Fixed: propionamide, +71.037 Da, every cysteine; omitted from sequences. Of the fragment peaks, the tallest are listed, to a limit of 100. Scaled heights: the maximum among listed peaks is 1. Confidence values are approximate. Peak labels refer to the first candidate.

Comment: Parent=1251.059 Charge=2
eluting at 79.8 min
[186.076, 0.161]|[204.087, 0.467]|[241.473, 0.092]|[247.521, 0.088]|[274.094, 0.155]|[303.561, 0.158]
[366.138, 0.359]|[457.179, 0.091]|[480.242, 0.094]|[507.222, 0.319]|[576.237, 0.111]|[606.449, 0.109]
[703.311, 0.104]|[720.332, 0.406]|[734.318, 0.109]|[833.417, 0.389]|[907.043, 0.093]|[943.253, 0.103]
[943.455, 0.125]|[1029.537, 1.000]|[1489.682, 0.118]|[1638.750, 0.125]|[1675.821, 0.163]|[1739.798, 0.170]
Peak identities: 507.222 [y4]; 720.332 [y6]; 833.417 [y7]; 1029.537 [y9]; 1638.750 [y14]; 1739.798 [y15]; 576.237 [b5]; 703.311 [y6-NH3]
Plausible peptides:
* EVMDTWTNQM[Oxidation]GYPVLNVDNMK, 0.90
Backbone bonds with an ion: 7 of 20
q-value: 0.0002
Source protein: Glutamyl aminopeptidase (ENPEP, Q32LQ0)
Residues: 535-555
Protein's organism: Bos taurus
Measured neutral mass: 2500.103 Da
Order taken from the database: E1-T5, N8-Y12, P13-V14, N16-V17, D18-K21

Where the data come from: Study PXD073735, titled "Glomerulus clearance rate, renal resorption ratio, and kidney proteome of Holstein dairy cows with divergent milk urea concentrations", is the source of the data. The biological source of the sample is Bos taurus. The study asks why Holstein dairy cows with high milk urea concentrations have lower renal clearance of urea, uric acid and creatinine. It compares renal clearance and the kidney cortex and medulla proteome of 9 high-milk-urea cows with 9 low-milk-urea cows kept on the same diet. Recorded for this sample: strain: German Holstein; material: kidney cortex and medulla; medium: total mixed ration, 15% crude protein. Proteolysis: trypsin. Spectra were acquired on Q Exactive HF.